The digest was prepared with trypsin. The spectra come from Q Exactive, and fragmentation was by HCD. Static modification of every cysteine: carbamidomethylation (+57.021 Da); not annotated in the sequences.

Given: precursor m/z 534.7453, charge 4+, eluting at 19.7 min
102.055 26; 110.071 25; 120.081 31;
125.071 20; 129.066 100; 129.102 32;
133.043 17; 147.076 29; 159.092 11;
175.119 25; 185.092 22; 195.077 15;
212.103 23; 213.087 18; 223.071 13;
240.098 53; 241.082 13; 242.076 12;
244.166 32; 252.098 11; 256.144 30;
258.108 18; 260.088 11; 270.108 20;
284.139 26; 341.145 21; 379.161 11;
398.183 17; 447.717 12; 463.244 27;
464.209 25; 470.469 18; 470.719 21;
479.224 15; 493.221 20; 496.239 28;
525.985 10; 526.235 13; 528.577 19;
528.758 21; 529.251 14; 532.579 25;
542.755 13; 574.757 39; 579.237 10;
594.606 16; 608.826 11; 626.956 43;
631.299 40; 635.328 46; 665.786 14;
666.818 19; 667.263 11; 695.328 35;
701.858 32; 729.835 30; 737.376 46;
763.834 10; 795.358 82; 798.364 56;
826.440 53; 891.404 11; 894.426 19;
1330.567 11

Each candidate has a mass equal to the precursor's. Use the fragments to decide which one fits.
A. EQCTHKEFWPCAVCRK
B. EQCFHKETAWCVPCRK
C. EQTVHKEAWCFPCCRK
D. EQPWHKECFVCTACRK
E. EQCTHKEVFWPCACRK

Answer: D
Number of matched b and y ions: 3 for A, 4 for B, 3 for C, 15 for D and 3 for E.

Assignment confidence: confident
Peak annotations: 102.055 is a1; 110.071 is H immonium; 120.081 is F immonium; 129.102 is y1-H2O; 133.043 is C(cam) immonium; 159.092 is W immonium; 240.098 is b2-H2O; 241.082 is b2-NH3; 258.108 is b2; 398.183 is y6++; 447.717 is y7++; 463.244 is y3; 470.469 is y14++++; 470.719 is y14++++ 13C; 532.579 is y12+++; 594.606 is y13+++; 626.956 is y14+++; 635.328 is y5; 665.786 is y10++; 729.835 is y11++; 795.358 is y6; 798.364 is y12++; 891.404 is y13++; 894.426 is y7; 1330.567 is y10